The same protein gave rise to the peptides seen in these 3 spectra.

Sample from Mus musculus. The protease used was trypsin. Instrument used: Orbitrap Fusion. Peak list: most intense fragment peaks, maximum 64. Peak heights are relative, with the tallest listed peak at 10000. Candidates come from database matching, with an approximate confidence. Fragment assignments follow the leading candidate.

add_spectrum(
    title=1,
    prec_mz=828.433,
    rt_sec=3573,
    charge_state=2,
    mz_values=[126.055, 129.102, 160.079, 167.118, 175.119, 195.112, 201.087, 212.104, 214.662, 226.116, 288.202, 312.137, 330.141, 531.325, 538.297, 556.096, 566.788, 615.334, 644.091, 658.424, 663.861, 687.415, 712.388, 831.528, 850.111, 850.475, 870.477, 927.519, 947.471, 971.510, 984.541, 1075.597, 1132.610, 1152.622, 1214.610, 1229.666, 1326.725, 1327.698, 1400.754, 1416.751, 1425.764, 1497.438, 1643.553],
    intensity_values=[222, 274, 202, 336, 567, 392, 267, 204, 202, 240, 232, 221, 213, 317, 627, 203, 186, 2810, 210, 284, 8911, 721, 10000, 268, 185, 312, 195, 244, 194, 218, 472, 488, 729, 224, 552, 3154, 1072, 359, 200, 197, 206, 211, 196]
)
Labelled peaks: y1 (175.119), y2 (288.202), y5 (531.325), y7 (687.415), y8 (850.475), y10 (1075.597), y10^2 (538.297), y11 (1132.610), y12 (1229.666), y12^2 (615.334), y13 (1326.725), y13^2 (663.861), y14^2 (712.388), b3-18 (312.137), int(PP-28) (167.118), int(PP) (195.112)
Peptide: MTPPPGPQYGVGSVLR [99%]

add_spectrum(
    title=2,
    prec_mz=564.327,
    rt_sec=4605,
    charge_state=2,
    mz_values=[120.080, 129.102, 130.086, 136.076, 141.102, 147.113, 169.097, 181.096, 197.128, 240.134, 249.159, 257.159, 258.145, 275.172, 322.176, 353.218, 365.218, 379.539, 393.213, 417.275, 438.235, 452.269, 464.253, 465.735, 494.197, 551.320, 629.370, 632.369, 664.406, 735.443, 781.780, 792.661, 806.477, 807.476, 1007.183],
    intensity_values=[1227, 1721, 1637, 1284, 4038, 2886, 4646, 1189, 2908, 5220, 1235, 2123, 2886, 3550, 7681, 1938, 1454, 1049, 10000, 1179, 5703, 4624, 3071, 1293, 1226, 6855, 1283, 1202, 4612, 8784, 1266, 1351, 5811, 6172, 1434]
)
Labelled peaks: y1 (147.113), y2 (275.172), y3 (438.235), y4 (551.320), y5 (664.406), y6 (735.443), y7 (806.477), y8^2 (452.269), b3 (322.176), b4 (393.213), b5 (464.253), y1-18 (129.102), y1-17 (130.086), y2-18 (257.159), y2-17 (258.145), a2 (197.128), a4 (365.218), int(PA-28) (141.102), int(PA) (169.097), int(PAA) (240.134), int(LPAA) (353.218), int(PAAILY) (629.370), immonium Y (136.076)
Peptide: [-17.0265]-QLPAAILYQK [99%]

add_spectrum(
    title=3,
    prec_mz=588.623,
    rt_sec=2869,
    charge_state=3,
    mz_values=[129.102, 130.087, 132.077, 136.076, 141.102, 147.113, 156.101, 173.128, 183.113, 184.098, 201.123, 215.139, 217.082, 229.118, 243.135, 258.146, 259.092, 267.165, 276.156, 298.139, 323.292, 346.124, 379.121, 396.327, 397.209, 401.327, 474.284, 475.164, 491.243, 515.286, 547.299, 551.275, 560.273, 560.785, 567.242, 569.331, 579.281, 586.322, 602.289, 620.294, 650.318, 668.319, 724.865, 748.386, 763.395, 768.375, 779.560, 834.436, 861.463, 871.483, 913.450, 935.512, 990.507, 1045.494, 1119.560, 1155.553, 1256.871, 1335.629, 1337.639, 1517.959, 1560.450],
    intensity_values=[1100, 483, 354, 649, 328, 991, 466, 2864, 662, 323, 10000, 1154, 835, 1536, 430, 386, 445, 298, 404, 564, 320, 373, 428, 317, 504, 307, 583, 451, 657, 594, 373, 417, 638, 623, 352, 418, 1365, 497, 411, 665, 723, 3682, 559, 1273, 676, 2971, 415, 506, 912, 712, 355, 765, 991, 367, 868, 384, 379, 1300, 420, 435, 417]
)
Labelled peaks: y1 (147.113), y2 (276.156), y4 (491.243), y5 (620.294), y6 (748.386), y7 (861.463), y8 (990.507), y9 (1119.560), y9^2 (560.273), y11 (1335.629), y11^2 (668.319), y12^2 (724.865), y13^2 (768.375), b2 (229.118), y1-18 (129.102), y1-17 (130.087), y2-18 (258.146), y5-18 (602.289), y9-18^2 (551.275), b3-18 (298.139), a2 (201.123), int(EI-28) (215.139), int(SE) (217.082), int(EI) (243.135), int(EE) (259.092), int(SEE) (346.124), int(SEEE) (475.164)
Peptide: DISISEEEIKESQEK [99%]

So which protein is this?
Protein piccolo (Pclo, Q9QYX7).